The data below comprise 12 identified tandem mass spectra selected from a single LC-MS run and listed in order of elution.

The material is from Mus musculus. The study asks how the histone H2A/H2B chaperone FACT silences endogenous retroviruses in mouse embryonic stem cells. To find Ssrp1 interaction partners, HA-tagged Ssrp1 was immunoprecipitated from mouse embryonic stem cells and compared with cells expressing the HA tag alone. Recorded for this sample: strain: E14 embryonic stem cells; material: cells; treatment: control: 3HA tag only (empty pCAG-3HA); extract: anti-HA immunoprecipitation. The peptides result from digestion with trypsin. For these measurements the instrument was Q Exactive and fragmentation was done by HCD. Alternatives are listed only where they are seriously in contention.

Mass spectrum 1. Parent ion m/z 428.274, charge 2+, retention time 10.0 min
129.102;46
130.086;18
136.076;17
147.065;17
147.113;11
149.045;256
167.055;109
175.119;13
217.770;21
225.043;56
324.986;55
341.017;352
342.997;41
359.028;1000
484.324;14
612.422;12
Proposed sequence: KDLKVPR
Probability correct: 0.90
Bonds covered: 2 of 6
Source protein: Transcription factor E2-alpha (Tcf3, P15806)
Location: 516-522
Explained peaks:
y1: 175.119
y5: 612.422

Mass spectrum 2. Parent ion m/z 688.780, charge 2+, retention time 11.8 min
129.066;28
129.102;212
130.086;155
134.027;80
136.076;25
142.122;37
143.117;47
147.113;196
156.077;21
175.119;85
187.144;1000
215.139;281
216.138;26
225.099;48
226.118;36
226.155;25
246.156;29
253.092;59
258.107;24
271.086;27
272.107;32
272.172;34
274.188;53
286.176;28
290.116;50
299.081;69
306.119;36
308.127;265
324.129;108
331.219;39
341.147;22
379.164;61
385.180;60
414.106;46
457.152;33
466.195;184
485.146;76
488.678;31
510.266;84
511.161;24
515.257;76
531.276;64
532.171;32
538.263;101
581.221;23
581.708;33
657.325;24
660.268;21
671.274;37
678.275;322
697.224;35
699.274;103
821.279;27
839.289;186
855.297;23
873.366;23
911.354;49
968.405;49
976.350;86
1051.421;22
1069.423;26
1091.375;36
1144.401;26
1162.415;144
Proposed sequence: TIADHC[+58.0055]PDSAC[+58.0055]K
Probability correct: 0.90
Source protein: Catenin alpha-1 (Ctnna1, P26231)
Location: 762-773
Explained peaks:
y1-H2O: 129.102
y1-NH3: 130.086
y1: 147.113
a2: 187.144
b2: 215.139
internal DH-CO: 225.099
internal DH: 253.092
internal HC[+58.0055]-CO: 271.086
b3: 286.176
y2-H2O: 290.116
internal HC[+58.0055]: 299.081
y2: 308.127
internal ADH: 324.129
y3: 379.164
internal DHC[+58.0055]: 414.106
y4: 466.195
internal ADHC[+58.0055]: 485.146
y8^2: 488.678
a5: 510.266
internal DHC[+58.0055]P: 511.161
internal PDSAC[+58.0055]: 532.171
b5: 538.263
y5: 581.221
y10^2: 581.708
y6-H2O: 660.268
y6: 678.275
b6: 699.274
y7-H2O: 821.279
y7: 839.289
b8: 911.354
y8: 976.350
b10-H2O: 1051.421
b10: 1069.423
y9: 1091.375
y10-H2O: 1144.401
y10: 1162.415

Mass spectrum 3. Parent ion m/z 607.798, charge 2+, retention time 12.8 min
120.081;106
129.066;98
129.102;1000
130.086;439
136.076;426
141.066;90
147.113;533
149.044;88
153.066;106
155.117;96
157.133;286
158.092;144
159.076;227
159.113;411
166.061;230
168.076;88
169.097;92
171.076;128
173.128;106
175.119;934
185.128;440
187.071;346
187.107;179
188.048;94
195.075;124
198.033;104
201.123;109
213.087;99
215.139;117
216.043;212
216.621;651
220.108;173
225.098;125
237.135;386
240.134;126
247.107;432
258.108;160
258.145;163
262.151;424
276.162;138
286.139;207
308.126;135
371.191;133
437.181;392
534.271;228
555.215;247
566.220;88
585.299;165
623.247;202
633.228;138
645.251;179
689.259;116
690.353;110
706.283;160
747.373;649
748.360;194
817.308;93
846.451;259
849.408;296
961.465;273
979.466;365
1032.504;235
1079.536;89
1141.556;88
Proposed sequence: SVIDHQGAVC[+58.0055]K
Probability correct: 0.90
Source protein: DNA polymerase delta catalytic subunit (Pold1, P52431)
Location: 1015-1025
Explained peaks:
y1-H2O: 129.102
y1-NH3: 130.086
y1: 147.113
a2: 159.113
b2-H2O: 169.097
b2: 187.107
y2: 308.126
b5-H2O: 534.271

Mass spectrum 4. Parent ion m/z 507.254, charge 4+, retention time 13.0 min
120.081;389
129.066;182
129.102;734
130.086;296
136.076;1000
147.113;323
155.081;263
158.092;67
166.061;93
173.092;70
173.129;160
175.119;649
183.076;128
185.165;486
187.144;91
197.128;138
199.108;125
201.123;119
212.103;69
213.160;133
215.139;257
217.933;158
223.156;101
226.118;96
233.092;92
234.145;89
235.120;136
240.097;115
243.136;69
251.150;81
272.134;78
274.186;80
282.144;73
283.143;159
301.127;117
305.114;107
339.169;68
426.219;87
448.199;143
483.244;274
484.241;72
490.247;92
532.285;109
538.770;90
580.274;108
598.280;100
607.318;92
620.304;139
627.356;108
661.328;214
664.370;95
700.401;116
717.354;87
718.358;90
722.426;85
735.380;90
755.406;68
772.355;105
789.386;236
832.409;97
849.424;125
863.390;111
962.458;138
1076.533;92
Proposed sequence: VLEQDTQHIVNEHGHNR
Probability correct: 0.90
Bonds covered: 7 of 16
Explained peaks:
y1-NH3: 158.092
y1: 175.119
a2: 185.165
b2: 213.160
y2-NH3: 272.134
y3: 426.219
y4: 483.244
y5: 620.304
y7: 863.390
y8: 962.458

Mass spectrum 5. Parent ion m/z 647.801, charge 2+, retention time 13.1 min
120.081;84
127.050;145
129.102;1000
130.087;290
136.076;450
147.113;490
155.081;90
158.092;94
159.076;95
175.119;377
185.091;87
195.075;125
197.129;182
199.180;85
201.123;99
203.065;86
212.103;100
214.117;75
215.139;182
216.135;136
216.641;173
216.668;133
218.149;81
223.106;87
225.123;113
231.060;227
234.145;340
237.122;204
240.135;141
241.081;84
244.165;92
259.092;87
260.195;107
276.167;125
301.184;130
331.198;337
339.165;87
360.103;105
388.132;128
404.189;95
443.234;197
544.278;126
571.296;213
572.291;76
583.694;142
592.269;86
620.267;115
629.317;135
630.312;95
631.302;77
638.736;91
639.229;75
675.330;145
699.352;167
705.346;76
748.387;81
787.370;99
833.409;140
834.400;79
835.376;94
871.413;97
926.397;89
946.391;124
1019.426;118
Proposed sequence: [Gln->pyro-Glu]-QLEEHGEGTPSK
Probability correct: 0.90
Bonds covered: 5 of 11
Source protein: 28S rRNA (cytosine-C(5))-methyltransferase (Nsun5, Q8K4F6)
Location: 317-328
Explained peaks:
y1-H2O: 129.102
y1-NH3: 130.087
y1: 147.113
a2: 197.129
y2-H2O: 216.135
b2: 225.123
y2: 234.145
y3: 331.198
a5: 592.269
b5: 620.267
y7: 675.330
b9-H2O: 946.391

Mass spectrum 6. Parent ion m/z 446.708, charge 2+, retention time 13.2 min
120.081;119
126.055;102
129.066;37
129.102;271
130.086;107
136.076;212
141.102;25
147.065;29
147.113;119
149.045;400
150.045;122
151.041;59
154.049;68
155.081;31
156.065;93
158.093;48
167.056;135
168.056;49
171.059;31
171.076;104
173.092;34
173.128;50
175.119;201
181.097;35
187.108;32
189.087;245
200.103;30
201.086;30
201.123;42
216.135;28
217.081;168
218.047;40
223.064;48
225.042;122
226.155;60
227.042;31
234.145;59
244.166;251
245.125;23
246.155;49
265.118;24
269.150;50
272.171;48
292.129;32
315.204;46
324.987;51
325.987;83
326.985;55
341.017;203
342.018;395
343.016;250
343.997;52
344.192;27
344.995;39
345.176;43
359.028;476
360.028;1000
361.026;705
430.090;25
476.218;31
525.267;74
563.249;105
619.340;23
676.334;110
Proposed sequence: SELSC[+58.0055]APK
Probability correct: 0.90
Source protein: Coronin-1C (Coro1c, Q9WUM4)
Location: 420-427
Explained peaks:
y1-H2O: 129.102
y1-NH3: 130.086
y1: 147.113
a2: 189.087
b2: 217.081
y2-H2O: 226.155
y2: 244.166
y3: 315.204
y4: 476.218
y5: 563.249
y6: 676.334

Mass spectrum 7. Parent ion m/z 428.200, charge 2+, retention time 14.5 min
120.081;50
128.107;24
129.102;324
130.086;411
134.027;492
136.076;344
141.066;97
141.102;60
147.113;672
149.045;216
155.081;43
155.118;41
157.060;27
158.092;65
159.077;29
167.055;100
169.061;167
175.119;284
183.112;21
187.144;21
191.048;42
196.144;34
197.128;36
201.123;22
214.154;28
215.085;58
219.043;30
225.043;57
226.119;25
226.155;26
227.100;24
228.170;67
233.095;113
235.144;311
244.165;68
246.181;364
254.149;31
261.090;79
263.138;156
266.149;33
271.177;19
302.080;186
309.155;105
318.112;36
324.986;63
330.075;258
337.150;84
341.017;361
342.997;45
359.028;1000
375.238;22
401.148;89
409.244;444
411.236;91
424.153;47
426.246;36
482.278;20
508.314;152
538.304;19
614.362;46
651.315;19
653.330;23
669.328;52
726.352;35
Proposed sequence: EGC[+58.0055]VYVK
Probability correct: 0.90
Source protein: Inner nuclear membrane protein Man1 (Lemd3, Q9WU40)
Location: 841-847
Explained peaks:
y1-H2O: 129.102
y1-NH3: 130.086
Y immonium: 136.076
y1: 147.113
a2: 159.077
b2-H2O: 169.061
y2-H2O: 228.170
y2: 246.181
internal GC[+58.0055]V: 318.112
b3-H2O: 330.075
y3: 409.244
internal C[+58.0055]VY: 424.153
y4: 508.314
y5: 669.328
y6: 726.352

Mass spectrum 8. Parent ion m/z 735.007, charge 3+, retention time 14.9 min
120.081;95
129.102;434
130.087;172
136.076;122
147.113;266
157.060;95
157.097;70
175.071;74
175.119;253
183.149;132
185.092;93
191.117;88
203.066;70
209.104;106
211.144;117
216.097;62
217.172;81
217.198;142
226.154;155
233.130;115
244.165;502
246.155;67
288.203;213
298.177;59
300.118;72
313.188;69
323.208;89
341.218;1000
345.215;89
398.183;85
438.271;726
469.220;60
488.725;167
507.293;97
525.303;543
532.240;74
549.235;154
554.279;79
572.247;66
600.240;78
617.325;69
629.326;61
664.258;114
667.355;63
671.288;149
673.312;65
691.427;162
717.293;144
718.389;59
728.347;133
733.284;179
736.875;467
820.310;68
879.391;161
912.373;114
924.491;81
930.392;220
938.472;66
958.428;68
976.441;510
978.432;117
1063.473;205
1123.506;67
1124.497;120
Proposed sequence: SDPYHATTGPLSPSKDC[+58.0055]GSPK
Probability correct: 0.90
Source protein: Gap junction alpha-1 protein (Gja1, P23242)
Location: 244-264
Explained peaks:
y1-H2O: 129.102
y1-NH3: 130.087
Y immonium: 136.076
y1: 147.113
y3-H2O^2: 157.097
a2: 175.071
b2: 203.066
y2-H2O: 226.154
y2: 244.165
internal PLS: 298.177
b3: 300.118
y3-H2O: 313.188
internal PYH: 398.183
internal PYHA: 469.220
y9^2: 488.725
y10^2: 532.240
y5: 549.235
a5: 572.247
b5: 600.240
y6: 664.258
y8: 879.391
b9: 930.392
y9-H2O: 958.428
y9: 976.441
y10: 1063.473

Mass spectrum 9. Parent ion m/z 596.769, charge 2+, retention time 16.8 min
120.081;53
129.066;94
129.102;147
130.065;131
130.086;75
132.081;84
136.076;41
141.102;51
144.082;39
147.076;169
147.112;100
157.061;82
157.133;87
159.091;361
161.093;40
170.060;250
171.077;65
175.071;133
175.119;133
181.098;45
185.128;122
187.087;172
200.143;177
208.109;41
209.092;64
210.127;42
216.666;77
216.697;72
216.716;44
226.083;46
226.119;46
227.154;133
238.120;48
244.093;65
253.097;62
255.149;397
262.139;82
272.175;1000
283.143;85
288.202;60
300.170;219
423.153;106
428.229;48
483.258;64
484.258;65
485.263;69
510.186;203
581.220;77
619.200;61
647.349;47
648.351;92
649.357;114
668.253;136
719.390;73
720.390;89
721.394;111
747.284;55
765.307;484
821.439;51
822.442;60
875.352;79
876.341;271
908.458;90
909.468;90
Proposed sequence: WIQPSASC[+58.0055]DK
Probability correct: 0.90
Source protein: Inner nuclear membrane protein Man1 (Lemd3, Q9WU40)
Location: 757-766
Explained peaks:
y1-H2O: 129.102
y1-NH3: 130.086
y1: 147.112
W immonium: 159.091
internal QP: 226.119
y2: 262.139
a2: 272.175
b2: 300.170
y3: 423.153
b3: 428.229
y4: 510.186
y5: 581.220
internal PSASC[+58.0055]D: 619.200
y6: 668.253
y7: 765.307
y8-H2O: 875.352
y8-NH3: 876.341

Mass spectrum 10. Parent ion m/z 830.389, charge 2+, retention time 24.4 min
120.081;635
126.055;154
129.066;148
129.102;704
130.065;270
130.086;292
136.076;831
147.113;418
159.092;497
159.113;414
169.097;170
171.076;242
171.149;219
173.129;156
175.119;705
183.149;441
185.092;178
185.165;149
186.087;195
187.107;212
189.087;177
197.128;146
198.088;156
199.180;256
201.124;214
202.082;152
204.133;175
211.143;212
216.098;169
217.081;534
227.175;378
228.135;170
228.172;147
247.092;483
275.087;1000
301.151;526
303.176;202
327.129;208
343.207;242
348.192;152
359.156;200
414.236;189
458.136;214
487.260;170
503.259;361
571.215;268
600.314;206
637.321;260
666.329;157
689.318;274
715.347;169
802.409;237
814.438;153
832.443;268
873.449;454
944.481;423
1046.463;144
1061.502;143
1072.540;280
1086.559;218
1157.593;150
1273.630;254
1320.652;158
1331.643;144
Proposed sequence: QC[+58.0055]ANLQAAIADAEQR
Probability correct: 0.90
Explained peaks:
y1: 175.119
y2: 303.176
b4-NH3: 458.136
y4: 503.259
b5-NH3: 571.215
y6: 689.318
y7: 802.409
y8: 873.449
y9: 944.481
y10: 1072.540

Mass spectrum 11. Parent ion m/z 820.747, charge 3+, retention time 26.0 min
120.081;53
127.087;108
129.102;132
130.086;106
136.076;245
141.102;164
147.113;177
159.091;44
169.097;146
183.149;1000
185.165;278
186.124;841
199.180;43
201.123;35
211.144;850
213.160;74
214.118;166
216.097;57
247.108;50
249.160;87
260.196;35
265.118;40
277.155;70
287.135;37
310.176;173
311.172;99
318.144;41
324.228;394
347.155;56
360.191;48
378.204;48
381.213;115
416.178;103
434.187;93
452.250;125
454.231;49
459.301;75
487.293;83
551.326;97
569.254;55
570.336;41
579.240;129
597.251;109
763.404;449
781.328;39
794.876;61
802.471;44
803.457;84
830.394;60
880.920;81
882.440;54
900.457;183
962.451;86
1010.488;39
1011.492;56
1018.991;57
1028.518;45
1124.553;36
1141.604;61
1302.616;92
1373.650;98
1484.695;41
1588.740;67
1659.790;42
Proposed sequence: NVPILYTASQAC[+58.0055]LQHPDVAAYK
Probability correct: 0.90
Source protein: Catenin alpha-1 (Ctnna1, P26231)
Location: 217-238
Explained peaks:
y1-H2O: 129.102
y1-NH3: 130.086
Y immonium: 136.076
y1: 147.113
internal PI-CO: 183.149
a2: 186.124
internal PI: 211.144
b2: 214.118
internal SQ: 216.097
internal YT-H2O: 247.108
internal LY-CO: 249.160
internal YT: 265.118
internal LY: 277.155
internal ASQ: 287.135
y2: 310.176
b3: 311.172
internal PIL: 324.228
internal LYT-H2O: 360.191
internal LYT: 378.204
y3: 381.213
y4: 452.250
internal PDVAA: 454.231
internal PILY: 487.293
y5: 551.326
y7: 763.404
y14^2: 794.876
y15^2: 830.394
y16^2: 880.920
y8-H2O: 882.440
y8: 900.457
y17^2: 962.451
y9-NH3: 1011.492
y18^2: 1018.991
y9: 1028.518
y10: 1141.604
y11: 1302.616
y12: 1373.650
y13-NH3: 1484.695
y14: 1588.740
y15: 1659.790

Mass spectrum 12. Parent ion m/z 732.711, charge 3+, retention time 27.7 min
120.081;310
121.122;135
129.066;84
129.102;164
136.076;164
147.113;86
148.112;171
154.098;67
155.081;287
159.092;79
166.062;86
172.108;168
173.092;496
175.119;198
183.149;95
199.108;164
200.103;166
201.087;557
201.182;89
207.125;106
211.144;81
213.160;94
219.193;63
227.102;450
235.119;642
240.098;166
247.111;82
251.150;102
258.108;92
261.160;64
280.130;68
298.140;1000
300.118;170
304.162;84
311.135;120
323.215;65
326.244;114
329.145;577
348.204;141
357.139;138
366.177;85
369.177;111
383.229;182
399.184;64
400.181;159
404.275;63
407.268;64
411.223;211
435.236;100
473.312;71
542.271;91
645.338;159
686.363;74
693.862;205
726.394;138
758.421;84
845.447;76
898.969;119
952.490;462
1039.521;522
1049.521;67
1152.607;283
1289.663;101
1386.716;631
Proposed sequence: AEQAPEALPHLSPEALGYFR
Probability correct: 0.99
Bonds covered: 11 of 19
Source protein: Nucleolar protein 9 (Nop9, Q8BMC4)
Location: 47-66
Explained peaks:
F immonium: 120.081
Y immonium: 136.076
internal QA-CO: 172.108
a2: 173.092
y1: 175.119
internal LP-CO: 183.149
internal PE-CO: 199.108
internal QA: 200.103
b2: 201.087
internal PH-CO: 207.125
internal LP: 211.144
internal PE: 227.102
internal PH: 235.119
internal EQ-H2O: 240.098
internal HL: 251.150
internal EQ: 258.108
internal APE-H2O: 280.130
internal APE: 298.140
b3-H2O: 311.135
b3: 329.145
internal LPH: 348.204
internal APEA: 369.177
b4: 400.181
internal PEAL: 411.223
internal PHLS: 435.236
y4: 542.271
y11^2: 645.338
y12^2: 693.862
y6: 726.394
y16^2: 898.969
y8: 952.490
y9: 1039.521
y10: 1152.607
y11: 1289.663
y12: 1386.716